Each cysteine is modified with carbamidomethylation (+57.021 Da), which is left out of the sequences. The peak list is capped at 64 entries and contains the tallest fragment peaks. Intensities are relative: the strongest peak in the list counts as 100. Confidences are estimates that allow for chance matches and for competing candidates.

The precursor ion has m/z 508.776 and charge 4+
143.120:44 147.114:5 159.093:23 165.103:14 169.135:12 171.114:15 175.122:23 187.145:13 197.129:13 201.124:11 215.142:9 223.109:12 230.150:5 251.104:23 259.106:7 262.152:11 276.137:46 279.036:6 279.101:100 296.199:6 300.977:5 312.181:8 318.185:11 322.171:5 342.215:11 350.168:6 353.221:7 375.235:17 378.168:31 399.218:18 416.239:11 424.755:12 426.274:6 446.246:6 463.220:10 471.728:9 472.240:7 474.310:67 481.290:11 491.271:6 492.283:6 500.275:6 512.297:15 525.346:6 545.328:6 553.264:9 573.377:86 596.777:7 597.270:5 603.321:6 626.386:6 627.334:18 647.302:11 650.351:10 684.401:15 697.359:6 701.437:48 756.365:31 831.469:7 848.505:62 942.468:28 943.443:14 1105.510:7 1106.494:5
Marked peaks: y1 +R (175.122), y2 +H (312.181), y3 +S (399.218), y4 +I (512.297), y5 +D (627.334), y6 +E (756.365), y7 +W (942.468), y7++ (471.728), y8 +Y (1105.510), y8++ (553.264), y9++ +S (596.777), y10++ +T (647.302), b2 +TK (230.150), b4 +PV (426.274), b5 +V (525.346), b6 +T (626.386), y7-NH3++ (463.220), imm W (159.093)
ID: TKPVVTLTSYWEDISHR (prob. 99%)
Formula: C92H142N24O28 | Calculated mass: 2031.0425 Da | Matched intensity: 22% | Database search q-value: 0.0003 | Taxon: Homo sapiens | Precursor neutral mass: 2031.075 Da | Peptide ends: one end was not made by the enzyme

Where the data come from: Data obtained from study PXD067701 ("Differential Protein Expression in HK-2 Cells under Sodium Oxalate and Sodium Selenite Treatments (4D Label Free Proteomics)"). The sample comes from Homo sapiens. Sample conditions: strain: HK-2; material: cells. Digest: trypsin. Instrument = Q Exactive; fragmentation = HCD.